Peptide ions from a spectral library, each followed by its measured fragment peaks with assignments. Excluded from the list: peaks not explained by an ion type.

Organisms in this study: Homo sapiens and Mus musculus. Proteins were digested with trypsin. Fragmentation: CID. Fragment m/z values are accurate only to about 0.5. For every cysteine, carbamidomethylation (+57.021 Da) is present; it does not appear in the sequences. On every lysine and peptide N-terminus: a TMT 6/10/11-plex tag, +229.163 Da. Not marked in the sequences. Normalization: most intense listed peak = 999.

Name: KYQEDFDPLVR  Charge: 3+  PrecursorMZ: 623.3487
484.35(489) (y4)
485.37(41) (y4 isotope)
561.90(97) (b5++)
692.94(999) (b7++)
746.50(15) (y6)
797.98(48) (b9++)
847.37(27) (b10++)
Probability correct: 99%

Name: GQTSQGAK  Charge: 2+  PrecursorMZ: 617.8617
287.23(90) (b1)
376.41(186) (y1)
387.27(102) (a2)
415.29(147) (b2)
447.21(48) (y2)
488.29(46) (a3)
504.45(286) (y3)
516.50(124) (b3)
603.34(287) (b4)
609.09(999) (parent-H2O++)
719.36(281) (y5)
720.38(31) (y5 isotope)
731.26(207) (b5)
788.40(48) (b6)
820.53(290) (y6)
859.58(87) (b7)
931.63(32) (y7-NH3)
Probability correct: 99%